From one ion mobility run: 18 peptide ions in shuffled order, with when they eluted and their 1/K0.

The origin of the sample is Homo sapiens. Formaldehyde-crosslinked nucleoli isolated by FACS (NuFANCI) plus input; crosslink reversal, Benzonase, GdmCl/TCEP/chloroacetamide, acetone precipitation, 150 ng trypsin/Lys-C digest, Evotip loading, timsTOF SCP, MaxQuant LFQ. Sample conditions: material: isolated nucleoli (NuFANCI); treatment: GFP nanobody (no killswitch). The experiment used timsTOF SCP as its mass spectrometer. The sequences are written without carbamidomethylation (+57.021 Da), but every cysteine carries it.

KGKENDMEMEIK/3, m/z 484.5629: 16.9 min, 1/K0 0.780
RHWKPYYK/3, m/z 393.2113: 12.3 min, 1/K0 0.711
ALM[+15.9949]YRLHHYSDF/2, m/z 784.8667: 26.5 min, 1/K0 1.055
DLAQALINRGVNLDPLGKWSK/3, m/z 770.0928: 52.0 min, 1/K0 1.018
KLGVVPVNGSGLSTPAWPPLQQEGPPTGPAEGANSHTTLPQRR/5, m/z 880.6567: 43.1 min, 1/K0 1.098
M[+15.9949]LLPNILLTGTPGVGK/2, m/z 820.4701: 52.1 min, 1/K0 1.067
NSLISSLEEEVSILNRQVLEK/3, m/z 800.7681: 62.6 min, 1/K0 1.033
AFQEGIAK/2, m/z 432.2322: 17.4 min, 1/K0 0.758
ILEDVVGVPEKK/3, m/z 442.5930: 29.3 min, 1/K0 0.768
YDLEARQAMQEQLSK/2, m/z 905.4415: 28.1 min, 1/K0 1.137
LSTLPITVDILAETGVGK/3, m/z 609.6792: 58.8 min, 1/K0 0.903
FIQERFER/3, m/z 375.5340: 20.8 min, 1/K0 0.681
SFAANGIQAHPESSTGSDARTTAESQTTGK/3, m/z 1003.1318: 19.9 min, 1/K0 1.073
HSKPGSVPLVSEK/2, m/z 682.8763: 16.5 min, 1/K0 0.963
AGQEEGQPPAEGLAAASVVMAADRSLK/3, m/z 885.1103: 46.6 min, 1/K0 1.159
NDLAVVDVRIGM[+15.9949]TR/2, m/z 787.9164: 34.6 min, 1/K0 1.103
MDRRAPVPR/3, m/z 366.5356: 11.9 min, 1/K0 0.713
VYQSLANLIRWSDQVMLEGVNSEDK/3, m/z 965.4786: 53.7 min, 1/K0 1.057